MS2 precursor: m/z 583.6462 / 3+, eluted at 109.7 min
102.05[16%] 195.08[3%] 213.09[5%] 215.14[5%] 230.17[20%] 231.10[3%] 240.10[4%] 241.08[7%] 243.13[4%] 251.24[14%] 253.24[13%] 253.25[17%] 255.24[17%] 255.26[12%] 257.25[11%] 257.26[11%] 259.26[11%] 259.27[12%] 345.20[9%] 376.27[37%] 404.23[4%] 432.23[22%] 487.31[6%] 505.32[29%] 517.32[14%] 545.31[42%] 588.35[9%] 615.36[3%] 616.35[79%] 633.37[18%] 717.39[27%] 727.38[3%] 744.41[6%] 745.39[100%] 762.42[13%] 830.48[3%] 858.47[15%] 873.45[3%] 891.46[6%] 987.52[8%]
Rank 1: [TMT6plex]-DSLAEIEEQEK[TMT6plex]
Conf.: 99%
Modified residues: a TMT 6/10/11-plex tag on the N-terminus and a TMT 6/10/11-plex tag on K11
Elemental formula: C69[13C]8H127N15[15N]2O28
Calculated monoisotopic mass: 1747.9246 Da
Mass error: -4.4 ppm
Intensity explained: 78%
Protein: ZP domain-containing protein (MGAL_10B089244, A0A8B6GJD2)
Protein positions: 315-325
Taxon: Mytilus galloprovincialis
Observed mass: 1747.917 Da
Residues the ladder does not order: none
Matched peaks: [(102.05, "Imm-E"), (215.14, "internal EI-CO"), (230.17, "intact tag"), (243.13, "internal EI"), (345.20, "b1"), (376.27, "y1"), (404.23, "a2"), (432.23, "b2"), (487.31, "y2-H2O"), (505.32, "y2"), (517.32, "a3"), (545.31, "b3"), (588.35, "a4"), (615.36, "y3-H2O"), (616.35, "b4"), (633.37, "y3"), (717.39, "a5"), (727.38, "b5-H2O"), (744.41, "y4-H2O"), (745.39, "b5"), (762.42, "y4"), (830.48, "a6"), (858.47, "b6"), (873.45, "y5-H2O"), (891.46, "y5"), (987.52, "b7")]

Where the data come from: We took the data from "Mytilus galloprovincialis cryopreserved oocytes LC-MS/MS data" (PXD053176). Taxon: Mytilus galloprovincialis. Protein extraction, acetone precipitation, TCEP reduction, iodoacetamide alkylation, trypsin digestion, TMT10plex labelling, multiplexing and pre-fractionation into 8 fractions; LC-ESI-MS/MS on an LTQ Orbitrap Elite. Sample details: material: oocytes; multiplexed conditions: seawater control, DMSO 1.5 M, ethylene glycol 1.5 M, each cryoprotectant with flash freezing or monitored slow freezing; fraction: 1. Protease for the digest: trypsin. Acquired on LTQ Orbitrap Elite.